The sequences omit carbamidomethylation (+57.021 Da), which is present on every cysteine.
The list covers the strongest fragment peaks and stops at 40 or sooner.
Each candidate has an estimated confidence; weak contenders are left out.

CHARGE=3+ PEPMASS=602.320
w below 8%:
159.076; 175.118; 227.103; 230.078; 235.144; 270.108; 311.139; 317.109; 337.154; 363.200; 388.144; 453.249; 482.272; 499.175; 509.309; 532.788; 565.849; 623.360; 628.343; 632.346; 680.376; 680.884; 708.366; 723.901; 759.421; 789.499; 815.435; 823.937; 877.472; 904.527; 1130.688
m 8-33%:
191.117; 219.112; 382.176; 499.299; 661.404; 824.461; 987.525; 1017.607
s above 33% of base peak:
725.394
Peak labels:
159.076  b2
175.118  y1
270.108  b3-H2O
509.309  y8++
565.849  y9++
623.360  y10++
661.404  y5
680.376  y11++
680.884  y11++ isotope
723.901  y12++
759.421  y13++
789.499  y6
815.435  y14-NH3++
823.937  y14++
904.527  y7
1017.607  y8
1130.688  y9
Likeliest peptide: GTEASNDIIDKPYLLR
Est. probability: 99%
Modified residues: none | Monoisotopic mass: 1803.9367 Da | Explained intensity: 20% | Cleavages seen: 11 of 15 | Protein match: Nucleoporin NUP84 (NUP84, P52891) | Residues: 372-387 | Organism: Saccharomyces cerevisiae | Neutral mass: 1803.938 Da | Residues whose order the peaks leave open: G1-T2, P12-L15

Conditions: The sample was prepared from Saccharomyces cerevisiae. The study asks when and how the nonsense-mediated mRNA decay factors Upf1, Upf2 and Upf3 associate with ribosomes in yeast. FLAG-tagged wild-type and mutant Upf proteins were immunopurified with their bound ribosomes, and the input and immunopurified ribosome fractions were analysed by mass spectrometry. Biological triplicates of each strain were measured in technical triplicate. Recorded for this sample: method: Orbitrap Fusion Lumos, C-terminal FLAG tag dataset. Digestion: trypsin.